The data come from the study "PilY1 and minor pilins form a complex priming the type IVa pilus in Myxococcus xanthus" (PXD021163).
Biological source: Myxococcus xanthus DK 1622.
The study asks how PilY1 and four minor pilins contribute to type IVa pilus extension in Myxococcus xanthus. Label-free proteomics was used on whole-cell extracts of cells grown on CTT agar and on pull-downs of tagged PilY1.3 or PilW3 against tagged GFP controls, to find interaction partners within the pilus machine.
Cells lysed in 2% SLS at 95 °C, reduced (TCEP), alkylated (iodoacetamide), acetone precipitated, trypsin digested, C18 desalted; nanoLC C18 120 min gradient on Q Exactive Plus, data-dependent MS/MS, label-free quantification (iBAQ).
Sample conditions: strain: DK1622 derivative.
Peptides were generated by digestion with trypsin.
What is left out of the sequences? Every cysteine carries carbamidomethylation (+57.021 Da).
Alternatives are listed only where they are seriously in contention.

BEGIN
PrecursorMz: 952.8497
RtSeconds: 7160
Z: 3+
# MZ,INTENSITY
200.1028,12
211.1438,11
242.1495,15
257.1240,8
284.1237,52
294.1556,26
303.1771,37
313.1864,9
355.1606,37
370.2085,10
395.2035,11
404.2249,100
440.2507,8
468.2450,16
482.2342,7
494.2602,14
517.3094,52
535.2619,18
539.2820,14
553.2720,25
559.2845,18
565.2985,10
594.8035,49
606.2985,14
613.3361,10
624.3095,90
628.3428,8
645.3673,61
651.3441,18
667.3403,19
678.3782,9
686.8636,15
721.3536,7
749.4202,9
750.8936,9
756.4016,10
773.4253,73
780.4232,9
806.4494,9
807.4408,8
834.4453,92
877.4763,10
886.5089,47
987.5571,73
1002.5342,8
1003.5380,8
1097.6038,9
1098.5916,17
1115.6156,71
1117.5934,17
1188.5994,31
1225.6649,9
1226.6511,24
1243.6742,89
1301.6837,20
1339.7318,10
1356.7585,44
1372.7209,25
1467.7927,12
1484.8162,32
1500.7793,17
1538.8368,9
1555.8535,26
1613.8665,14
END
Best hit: GHVTSAAPLPADALAQLQQTLQQLTQR
Confidence in the match: 0.99
Mods: none; Chemical formula: C123H206N38O40; Precursor mass error: +0.7 ppm; Backbone bonds with an ion: 21 of 26; Organism: Myxococcus xanthus; Order not shown by the fragments: G1-V3, P8-L9, P10-A11, Q26-R27
Interpreted peaks: 303.1771 -> y2 | 404.2249 -> y3 | 517.3094 -> y4 | 645.3673 -> y5 | 773.4253 -> y6 | 886.5089 -> y7 | 987.5571 -> y8 | 1115.6156 -> y9 | 1243.6742 -> y10 | 1356.7585 -> y11 | 1484.8162 -> y12 | 1555.8535 -> y13 | 294.1556 -> b3 | 395.2035 -> b4 | 482.2342 -> b5 | 553.2720 -> b6 | 624.3095 -> b7 | 834.4453 -> b9 | 1002.5342 -> b11 | 559.2845 -> b12 2+ | 1188.5994 -> b13 | 594.8035 -> b13 2+ | 1301.6837 -> b14 | 651.3441 -> b14 2+ | 1372.7209 -> b15 | 686.8636 -> b15 2+ | 1500.7793 -> b16 | 750.8936 -> b16 2+ | 1613.8665 -> b17 | 807.4408 -> b17 2+ | 628.3428 -> y5-NH3 | 756.4016 -> y6-NH3 | 1097.6038 -> y9-H2O | 1098.5916 -> y9-NH3 | 1225.6649 -> y10-H2O | 1226.6511 -> y10-NH3 | 613.3361 -> y10-H2O 2+ | 1339.7318 -> y11-NH3 | 1467.7927 -> y12-NH3 | 1538.8368 -> y13-NH3 | 1003.5380 -> y18-NH3 2+ | 535.2619 -> b6-H2O | 606.2985 -> b7-H2O | 806.4494 -> a9 | 200.1028 -> internal AQ | 211.1438 -> internal PL | 242.1495 -> internal QL | 257.1240 -> internal QQ | 284.1237 -> internal PAD | 313.1864 -> internal LAQ | 355.1606 -> internal PADA | 370.2085 -> internal QLQ | 468.2450 -> internal PADAL | 494.2602 -> internal PLPAD | 539.2820 -> internal PADALA | 565.2985 -> internal PLPADA